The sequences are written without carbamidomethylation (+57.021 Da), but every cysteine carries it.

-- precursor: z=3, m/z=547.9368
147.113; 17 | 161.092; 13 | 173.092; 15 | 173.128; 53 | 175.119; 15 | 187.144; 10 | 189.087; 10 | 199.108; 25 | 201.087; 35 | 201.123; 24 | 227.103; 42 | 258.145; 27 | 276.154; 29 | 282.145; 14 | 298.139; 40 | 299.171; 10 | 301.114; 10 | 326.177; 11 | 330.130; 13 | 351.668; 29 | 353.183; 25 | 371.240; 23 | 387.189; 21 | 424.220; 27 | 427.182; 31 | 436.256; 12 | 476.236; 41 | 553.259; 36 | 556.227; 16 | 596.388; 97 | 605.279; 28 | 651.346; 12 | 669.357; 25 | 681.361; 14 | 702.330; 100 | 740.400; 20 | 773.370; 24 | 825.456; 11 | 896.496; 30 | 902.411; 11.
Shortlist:
1. TSKPPSAAEAPEAEEK, secure
Molecular formula: C69H112N18O28; Calculated mass: 1640.7893 Da; From protein: Oxidoreductase-like domain-containing protein 1 (MMYC01_209651, A0A175VSB1); Protein's organism: Madurella mycetomatis
Peaks accounted for: 702.330 = y6, 227.103 = int. PE, 476.236 = y4, 298.139 = int. EAP, 553.259 = int. PPSAAE, 201.087 = int. AE, 427.182 = int. EAPE, 351.668 = y6++, 276.154 = y2, 605.279 = y5, 424.220 = int. PPSAA, 258.145 = y2-H2O, 199.108 = b4-NH3++, 353.183 = int. PPSA, 669.357 = b7, 773.370 = y7, 387.189 = y7++, 740.400 = b8, 147.113 = y1, 556.227 = int. PEAEE, 173.092 = int. AE-CO, 282.145 = int. PPS, 161.092 = a2, 330.130 = int. EAE, 651.346 = b7-H2O, 902.411 = y8, 326.177 = b7-H2O++, 299.171 = b3-H2O, 189.087 = b2

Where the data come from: The sample comes from Madurella mycetomatis. Mycelia grown 7 days in iron-deplete medium, ground in liquid nitrogen, SDS lysis, FASP tryptic digest; 250 ng peptides on Dionex RSLCnano with Q Exactive, 2 h 13 min gradient, Top15 DDA; Proteome Discoverer search. Sample details: strain: MM55; material: mycelia; treatment: iron limitation; time: 7 days; medium: iron-deplete yeast nitrogen base with glucose and glutamine, pH 6.5; extract: SDS lysate, FASP tryptic digest. Peptides were produced with trypsin as the protease. Instrument and fragmentation method: Q Exactive, HCD.